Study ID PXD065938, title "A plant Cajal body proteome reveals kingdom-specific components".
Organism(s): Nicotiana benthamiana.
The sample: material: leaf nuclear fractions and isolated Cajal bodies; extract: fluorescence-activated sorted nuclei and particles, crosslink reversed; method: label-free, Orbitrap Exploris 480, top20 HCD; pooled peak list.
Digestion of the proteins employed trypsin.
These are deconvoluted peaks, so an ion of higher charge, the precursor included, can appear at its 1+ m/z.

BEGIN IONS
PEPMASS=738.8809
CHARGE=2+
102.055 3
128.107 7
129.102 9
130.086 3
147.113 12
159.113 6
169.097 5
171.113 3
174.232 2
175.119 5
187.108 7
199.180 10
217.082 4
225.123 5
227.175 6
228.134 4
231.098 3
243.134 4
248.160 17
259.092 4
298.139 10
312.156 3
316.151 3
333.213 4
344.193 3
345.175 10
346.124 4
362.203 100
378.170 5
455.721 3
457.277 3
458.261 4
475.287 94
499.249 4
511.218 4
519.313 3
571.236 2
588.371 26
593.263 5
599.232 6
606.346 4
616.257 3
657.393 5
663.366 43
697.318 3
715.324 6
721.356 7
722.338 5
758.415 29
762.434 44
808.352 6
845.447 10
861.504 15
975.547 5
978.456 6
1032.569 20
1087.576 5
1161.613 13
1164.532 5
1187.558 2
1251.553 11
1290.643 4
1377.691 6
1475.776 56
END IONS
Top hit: VSEEGNVVGSSVSVK
Est. probability: 99%
Modified residues: none | Elemental formula: C61H105N17O25 | Precursor mass error: +0.3 ppm | Matched intensity: 33% | Bonds covered: 12 of 14 | Measured neutral mass: 1475.747 Da
Assignments: 762.434 y8, 663.366 y7, 1032.569 y11, 861.504 y9, 1161.613 y12, 147.113 y1, 298.139 b3-H2O, 129.102 y1-H2O, 187.108 b2, 715.324 b7, 1377.691 y14, 159.113 a2, 599.232 b6-NH3, 169.097 b2-H2O, 975.547 y10, 1290.643 y13, 606.346 y6, 333.213 y3, 346.124 internal-SEE, 130.086 y1-NH3, 102.055 imm E, 519.313 y5, 316.151 b3, 697.318 b7-H2O, 616.257 b6